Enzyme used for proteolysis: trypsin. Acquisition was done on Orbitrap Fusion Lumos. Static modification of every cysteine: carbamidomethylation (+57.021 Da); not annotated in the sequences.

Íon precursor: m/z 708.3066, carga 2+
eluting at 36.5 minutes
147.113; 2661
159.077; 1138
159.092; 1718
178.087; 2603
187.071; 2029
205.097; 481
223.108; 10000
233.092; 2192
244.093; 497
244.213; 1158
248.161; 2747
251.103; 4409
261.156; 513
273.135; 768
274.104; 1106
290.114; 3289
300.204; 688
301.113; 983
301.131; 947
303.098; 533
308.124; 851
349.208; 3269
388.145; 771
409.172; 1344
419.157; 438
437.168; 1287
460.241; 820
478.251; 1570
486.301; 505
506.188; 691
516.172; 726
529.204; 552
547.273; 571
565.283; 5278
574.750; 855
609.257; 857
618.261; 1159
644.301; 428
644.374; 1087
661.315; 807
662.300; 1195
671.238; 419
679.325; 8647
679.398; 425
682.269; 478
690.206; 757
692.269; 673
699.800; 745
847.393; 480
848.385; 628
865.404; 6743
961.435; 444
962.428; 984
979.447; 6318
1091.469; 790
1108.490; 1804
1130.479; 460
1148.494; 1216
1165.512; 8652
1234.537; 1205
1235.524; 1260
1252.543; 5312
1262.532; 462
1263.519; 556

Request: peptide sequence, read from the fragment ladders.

For the precursor at m/z 708.3066 in charge state 2+, the neutral mass is 1414.599 Da.

y series | from C-terminus | start H2O + H+ (19.018):
y1 147.113: +128.095 = K
y2 248.161: +101.048 = T
y3 349.208: +101.047 = T
y4 478.251: +129.043 = E
y5 565.283: +87.032 = S
y6 679.325: +114.042 = N
y7 865.404: +186.079 = W
y8 979.447: +114.043 = N
y9 1108.490: +129.043 = E
y10 1165.512: +57.022 = G
y11 1252.543: +87.031 = S
From the last y ion up to MH+: 163.06 = Y

b series, read from the N-terminus, starting from a proton (1.007):
b2 251.103: +250.096 = maybe S + Y; order not shown
b3 308.124: +57.021 = G
b4 437.168: +129.044 = E

So the match is YSGENWNSETTK, and its mass works out to 1414.600 Da.

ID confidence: 0.99
Fragment matches: 147.113 is y1+, 248.161 is y2+, 349.208 is y3+, 478.251 is y4+, 565.283 is y5+, 679.325 is y6+, 865.404 is y7+, 979.447 is y8+, 1108.490 is y9+, 1165.512 is y10+, 1252.543 is y11+, 251.103 is b2+, 308.124 is b3+, 437.168 is b4+, 460.241 is y4-H2O+, 547.273 is y5-H2O+, 661.315 is y6-H2O+, 662.300 is y6-NH3+, 847.393 is y7-H2O+, 848.385 is y7-NH3+, 961.435 is y8-H2O+, 962.428 is y8-NH3+, 1091.469 is y9-NH3+, 1148.494 is y10-NH3+, 574.750 is y10-NH3++, 1234.537 is y11-H2O+, 1235.524 is y11-NH3+, 618.261 is y11-NH3++, 233.092 is b2-H2O+, 290.114 is b3-H2O+, 419.157 is b4-H2O+, 223.108 is a2+, 409.172 is a4+, 699.800 is precursor-NH3++, 159.077 is internal GE-CO, 187.071 is internal GE, 244.093 is internal EN, 273.135 is internal NW-CO, 274.104 is internal SGE, 301.113 is internal GEN, 301.131 is internal NW, 388.145 is internal SGEN, 159.092 is immonium W